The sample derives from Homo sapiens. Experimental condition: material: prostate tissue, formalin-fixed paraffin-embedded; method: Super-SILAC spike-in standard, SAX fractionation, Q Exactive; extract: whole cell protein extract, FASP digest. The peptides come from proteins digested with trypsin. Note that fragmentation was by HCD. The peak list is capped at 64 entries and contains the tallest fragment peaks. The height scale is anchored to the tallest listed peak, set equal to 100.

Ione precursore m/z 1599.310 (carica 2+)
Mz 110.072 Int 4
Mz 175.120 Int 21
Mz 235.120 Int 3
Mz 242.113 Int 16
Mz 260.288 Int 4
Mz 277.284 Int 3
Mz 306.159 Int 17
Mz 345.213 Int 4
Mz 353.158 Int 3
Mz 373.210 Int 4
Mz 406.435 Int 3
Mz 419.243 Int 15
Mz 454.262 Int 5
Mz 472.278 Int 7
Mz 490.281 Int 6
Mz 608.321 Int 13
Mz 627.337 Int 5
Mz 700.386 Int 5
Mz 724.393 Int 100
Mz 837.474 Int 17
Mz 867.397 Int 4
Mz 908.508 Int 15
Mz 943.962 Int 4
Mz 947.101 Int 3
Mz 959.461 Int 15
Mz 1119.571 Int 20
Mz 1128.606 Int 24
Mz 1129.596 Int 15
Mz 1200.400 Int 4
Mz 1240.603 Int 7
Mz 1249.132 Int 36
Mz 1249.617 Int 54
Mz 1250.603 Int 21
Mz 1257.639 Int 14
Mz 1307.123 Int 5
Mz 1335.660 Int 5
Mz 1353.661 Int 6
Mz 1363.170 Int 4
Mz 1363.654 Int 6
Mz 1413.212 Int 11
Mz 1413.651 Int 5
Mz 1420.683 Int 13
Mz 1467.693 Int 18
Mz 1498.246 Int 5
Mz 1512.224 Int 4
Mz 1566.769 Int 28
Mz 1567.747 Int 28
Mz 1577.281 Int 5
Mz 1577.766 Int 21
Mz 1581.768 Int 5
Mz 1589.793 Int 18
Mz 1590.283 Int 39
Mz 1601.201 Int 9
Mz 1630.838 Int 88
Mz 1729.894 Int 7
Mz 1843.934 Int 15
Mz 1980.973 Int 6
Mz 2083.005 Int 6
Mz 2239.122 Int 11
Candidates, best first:
  TTGIVLDSGDGVTHNVPIYEGYALPHAIMR selected as M+1, probability 0.85
Modified residues: none; Elemental formula: C142H222N38O44S; Backbone bonds with an ion: 19 of 29
Assigned peaks:
Mz 110.072 Int 4 <imm. H>
Mz 175.120 Int 21 <y1+>
Mz 235.120 Int 3 <int PH>
Mz 242.113 Int 16 <b3-H2O+>
Mz 260.288 Int 4 <n/a>
Mz 277.284 Int 3 <n/a>
Mz 306.159 Int 17 <y2+>
Mz 345.213 Int 4 <a4+>
Mz 353.158 Int 3 <int THN>
Mz 373.210 Int 4 <b4+>
Mz 406.435 Int 3 <n/a>
Mz 419.243 Int 15 <y3+>
Mz 454.262 Int 5 <b5-H2O+>
Mz 472.278 Int 7 <b5+>
Mz 490.281 Int 6 <y4+>
Mz 608.321 Int 13 <n/a>
Mz 627.337 Int 5 <y5+>
Mz 700.386 Int 5 <b7+>
Mz 724.393 Int 100 <y6+>
Mz 837.474 Int 17 <y7+>
Mz 867.397 Int 4 <n/a>
Mz 908.508 Int 15 <y8+>
Mz 943.962 Int 4 <n/a>
Mz 947.101 Int 3 <n/a>
Mz 959.461 Int 15 <b10+>
Mz 1119.571 Int 20 <y20++>
Mz 1128.606 Int 24 <y10+>
Mz 1129.596 Int 15 <n/a>
Mz 1200.400 Int 4 <n/a>
Mz 1240.603 Int 7 <y11-NH3+>
Mz 1249.132 Int 36 <y23++>
Mz 1249.617 Int 54 <n/a>
Mz 1250.603 Int 21 <n/a>
Mz 1257.639 Int 14 <y11+>
Mz 1307.123 Int 5 <n/a>
Mz 1335.660 Int 5 <b14-H2O+>
Mz 1353.661 Int 6 <b14+>
Mz 1363.170 Int 4 <y25++>
Mz 1363.654 Int 6 <n/a>
Mz 1413.212 Int 11 <n/a>
Mz 1413.651 Int 5 <n/a>
Mz 1420.683 Int 13 <y12+>
Mz 1467.693 Int 18 <b15+>
Mz 1498.246 Int 5 <n/a>
Mz 1512.224 Int 4 <n/a>
Mz 1566.769 Int 28 <b16+>
Mz 1567.747 Int 28 <n/a>
Mz 1577.281 Int 5 <n/a>
Mz 1577.766 Int 21 <n/a>
Mz 1581.768 Int 5 <n/a>
Mz 1589.793 Int 18 <parent-H2O++>
Mz 1590.283 Int 39 <parent-NH3++>
Mz 1601.201 Int 9 <n/a>
Mz 1630.838 Int 88 <y14+>
Mz 1729.894 Int 7 <y15+>
Mz 1843.934 Int 15 <y16+>
Mz 1980.973 Int 6 <y17+>
Mz 2083.005 Int 6 <n/a>
Mz 2239.122 Int 11 <n/a>